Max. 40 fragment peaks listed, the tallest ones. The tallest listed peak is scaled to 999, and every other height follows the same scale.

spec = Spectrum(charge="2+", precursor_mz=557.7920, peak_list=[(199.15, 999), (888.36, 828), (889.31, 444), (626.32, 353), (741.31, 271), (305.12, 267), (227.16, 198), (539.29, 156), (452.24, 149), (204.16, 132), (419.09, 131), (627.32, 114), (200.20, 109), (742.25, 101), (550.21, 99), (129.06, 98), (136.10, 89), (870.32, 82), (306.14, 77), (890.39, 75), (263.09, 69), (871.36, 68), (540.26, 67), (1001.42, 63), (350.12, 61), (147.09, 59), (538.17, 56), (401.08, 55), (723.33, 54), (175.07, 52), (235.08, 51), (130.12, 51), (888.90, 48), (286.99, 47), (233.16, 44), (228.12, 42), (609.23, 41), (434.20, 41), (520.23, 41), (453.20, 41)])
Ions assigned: 129.06 [y1-H2O+]; 147.09 [y1+]; 199.15 [a2+]; 204.16 [y2+]; 227.16 [b2+]; 305.12 [y3+]; 434.20 [y4-H2O+]; 452.24 [y4+]; 453.20 [y4+ M+1]; 539.29 [y5+]; 540.26 [y5+ M+1]; 609.23 [y6-NH3+]; 626.32 [y6+]; 627.32 [y6+ M+1]; 723.33 [y7-H2O+]; 741.31 [y7+]; 742.25 [y7+ M+1]; 870.32 [y8-H2O+]; 888.36 [y8+]; 1001.42 [y9+]
Proposed peptide: LIFDSSFTGK
Estimated probability: 99%
Could also be: none in contention
Modified residues: none
Molecular formula: C52H79N11O16
Intensity explained: 71%
Protein match: Carbohydrate-selective porin OprB (Tery_4465, Q10WC2)
Location: 244-253

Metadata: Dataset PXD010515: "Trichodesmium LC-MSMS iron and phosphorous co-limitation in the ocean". The sample under study is from Trichodesmium erythraeum IMS101. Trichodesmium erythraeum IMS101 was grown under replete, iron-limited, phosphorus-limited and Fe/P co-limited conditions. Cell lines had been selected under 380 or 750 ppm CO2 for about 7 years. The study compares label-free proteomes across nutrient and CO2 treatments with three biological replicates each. Sample details: strain: IMS101. The proteins were cleaved with trypsin. Analysis was carried out on Orbitrap Fusion. Fragment m/z values are accurate only to about 0.5.